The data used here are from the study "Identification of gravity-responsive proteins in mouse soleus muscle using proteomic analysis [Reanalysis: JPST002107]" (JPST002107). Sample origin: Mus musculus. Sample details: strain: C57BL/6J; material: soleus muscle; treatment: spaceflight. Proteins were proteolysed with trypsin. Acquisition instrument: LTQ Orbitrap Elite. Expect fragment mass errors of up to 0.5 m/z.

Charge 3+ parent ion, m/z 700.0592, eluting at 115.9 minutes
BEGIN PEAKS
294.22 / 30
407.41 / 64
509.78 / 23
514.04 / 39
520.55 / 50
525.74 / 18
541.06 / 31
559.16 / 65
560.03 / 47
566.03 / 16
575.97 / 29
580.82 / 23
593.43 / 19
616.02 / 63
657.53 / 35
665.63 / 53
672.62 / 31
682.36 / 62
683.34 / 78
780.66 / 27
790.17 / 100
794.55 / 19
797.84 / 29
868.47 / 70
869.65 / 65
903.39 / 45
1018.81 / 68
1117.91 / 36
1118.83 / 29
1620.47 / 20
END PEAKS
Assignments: y2 +FK = 294.22; y3 +L = 407.41; y4 +I = 520.55; y5 +Y = 683.34; y6 +N = 797.84; y7 +A = 868.47; y9(2+) +VL = 541.06; b8 = 1018.81; b8(2+) = 509.78; b9 +V = 1117.91; b9(2+) = 559.16; b10(2+) +L = 616.02; b13(2+) +ANY = 790.17; b15(2+) +IL = 903.39; y5-H2O = 665.63; y6-NH3 = 780.66; b9 iso1 = 1118.83
Rank 1: (+57.02)-KLEQDTVFVLANYILFK (prob. 0.25) or K(+57.02)LEQDTVFVLANYILFK (prob. 0.15) or KLEQD(+57.02)TVFVLANYILFK (prob. 0.15) or KLE(+57.02)QDTVFVLANYILFK (prob. 0.10)
Precursor neutral mass: 2097.156 Da